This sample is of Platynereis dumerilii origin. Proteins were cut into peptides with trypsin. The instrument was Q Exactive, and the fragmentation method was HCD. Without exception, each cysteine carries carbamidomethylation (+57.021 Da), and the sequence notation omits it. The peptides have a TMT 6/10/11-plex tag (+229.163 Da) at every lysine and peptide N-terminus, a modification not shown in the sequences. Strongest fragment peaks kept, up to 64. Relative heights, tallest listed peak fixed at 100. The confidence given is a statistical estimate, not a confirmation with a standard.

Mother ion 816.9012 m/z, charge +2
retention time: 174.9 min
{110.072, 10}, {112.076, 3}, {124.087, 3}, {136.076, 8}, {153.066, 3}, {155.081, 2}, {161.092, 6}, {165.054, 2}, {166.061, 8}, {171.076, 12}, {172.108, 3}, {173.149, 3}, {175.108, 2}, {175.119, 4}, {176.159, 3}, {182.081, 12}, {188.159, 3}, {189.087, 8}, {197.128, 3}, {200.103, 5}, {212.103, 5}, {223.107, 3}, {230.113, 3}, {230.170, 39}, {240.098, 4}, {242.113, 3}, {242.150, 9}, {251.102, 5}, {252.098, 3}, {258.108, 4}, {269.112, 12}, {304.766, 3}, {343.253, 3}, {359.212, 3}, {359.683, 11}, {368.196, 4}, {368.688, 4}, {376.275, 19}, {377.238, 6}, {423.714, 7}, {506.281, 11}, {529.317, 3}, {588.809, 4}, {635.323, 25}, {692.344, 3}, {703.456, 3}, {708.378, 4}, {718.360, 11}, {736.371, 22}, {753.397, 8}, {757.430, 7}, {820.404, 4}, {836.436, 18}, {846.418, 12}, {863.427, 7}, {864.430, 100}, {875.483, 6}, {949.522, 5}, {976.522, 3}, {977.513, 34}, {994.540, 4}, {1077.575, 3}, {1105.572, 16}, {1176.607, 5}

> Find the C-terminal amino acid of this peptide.
Y, that is, tyrosine.

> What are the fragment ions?
  182.08 y1
  269.11 y2
  377.24 b1
  506.28 b2
  635.32 b3
  736.37 b4
  864.43 b5
  977.51 b6
  1105.57 b7
  1176.61 b8
  251.10 y2-H2O
  718.36 b4-H2O
  846.42 b5-H2O
  708.38 a4
  836.44 a5
  949.52 a6
  1077.58 a7
  161.09 ST-CO internal
  171.08 ST-H2O internal
  172.11 QA-CO internal
  189.09 ST internal
  200.10 QA internal
  212.10 TQ-H2O internal
  230.11 TQ internal
  242.15 QI internal
  136.08 immonium Y
  230.17 intact tag

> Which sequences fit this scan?
FEETQIQASTSY, 99%

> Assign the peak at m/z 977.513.
The ion observed at m/z 977.513 is b6. It represents the first 6 residues (FEETQI), charge 1+.